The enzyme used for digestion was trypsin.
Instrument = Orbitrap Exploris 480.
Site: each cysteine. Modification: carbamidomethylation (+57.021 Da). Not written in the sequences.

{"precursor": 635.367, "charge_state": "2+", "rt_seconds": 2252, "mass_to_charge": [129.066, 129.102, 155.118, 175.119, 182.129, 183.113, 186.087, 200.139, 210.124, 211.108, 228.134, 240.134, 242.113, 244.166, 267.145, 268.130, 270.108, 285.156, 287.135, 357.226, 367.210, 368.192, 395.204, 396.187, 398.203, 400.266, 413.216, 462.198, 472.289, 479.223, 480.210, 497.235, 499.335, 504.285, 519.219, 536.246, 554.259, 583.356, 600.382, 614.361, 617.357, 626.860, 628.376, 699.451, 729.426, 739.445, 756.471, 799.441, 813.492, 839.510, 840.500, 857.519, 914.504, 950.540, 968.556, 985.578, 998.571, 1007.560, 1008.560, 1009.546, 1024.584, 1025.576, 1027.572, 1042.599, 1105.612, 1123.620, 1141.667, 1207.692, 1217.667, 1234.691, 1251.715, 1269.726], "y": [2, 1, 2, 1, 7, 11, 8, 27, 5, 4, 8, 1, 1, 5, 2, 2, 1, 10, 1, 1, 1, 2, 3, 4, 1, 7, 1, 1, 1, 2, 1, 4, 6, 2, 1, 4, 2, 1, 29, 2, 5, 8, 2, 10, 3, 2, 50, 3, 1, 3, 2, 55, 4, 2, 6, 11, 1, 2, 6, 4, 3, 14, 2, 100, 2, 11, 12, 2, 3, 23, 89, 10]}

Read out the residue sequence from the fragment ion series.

Taking the precursor at m/z 635.367 with its charge of 2+, we get a neutral mass of 1268.719 Da.

y-ion ladder, read starting at the C-terminus, from H2O plus a proton (19.018):
y2 244.166: +225.148 = a gap that fits K + P (order open)
y3 400.266: +156.100 = R
y4 499.335: +99.069 = V
y5 600.382: +101.047 = T
y6 699.451: +99.069 = V
y7 756.471: +57.020 = G
y8 857.519: +101.048 = T
y9 985.578: +128.059 = Q
y10 1042.599: +57.021 = G
y11 1141.667: +99.068 = V
Delta (MH+ - last y): 128.06 = Q

We read the b series from the N-terminus, starting from a proton (1.007):
b2 228.134: +227.127 = a gap that fits A + R, or L/I + N, or Q + V (order open)
b3 285.156: +57.022 = G
b4 413.216: +128.060 = Q
b ion 1123.620: +710.404 = unidentified residues
Beyond the last b ion, up to the whole peptide (MH+, less water): 128.10 = K

Given the precursor mass, the b ion at 1123.620 and the y ion at 244.166 break bonds that are 97.05 apart: P

It matches QVGQTGVTVRPK, which is 1268.720 Da by calculation.

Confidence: very strong
Fragment matches: [(244.17, "y2+"), (400.27, "y3+"), (499.34, "y4+"), (600.38, "y5+"), (699.45, "y6+"), (756.47, "y7+"), (857.52, "y8+"), (985.58, "y9+"), (1042.60, "y10+"), (1141.67, "y11+"), (228.13, "b2+"), (285.16, "b3+"), (413.22, "b4+"), (1123.62, "b11+"), (129.10, "y1-H2O+"), (583.36, "y5-NH3+"), (739.45, "y7-NH3+"), (839.51, "y8-H2O+"), (840.50, "y8-NH3+"), (968.56, "y9-NH3+"), (1024.58, "y10-H2O+"), (1025.58, "y10-NH3+"), (210.12, "b2-H2O+"), (211.11, "b2-NH3+"), (267.15, "b3-H2O+"), (268.13, "b3-NH3+"), (395.20, "b4-H2O+"), (396.19, "b4-NH3+"), (497.24, "b5-NH3+"), (554.26, "b6-NH3+"), (1008.56, "b10-H2O+"), (1009.55, "b10-NH3+"), (1105.61, "b11-H2O+"), (200.14, "a2+"), (1269.73, "p+"), (186.09, "int GQ"), (287.14, "int GQT"), (357.23, "int TVR")]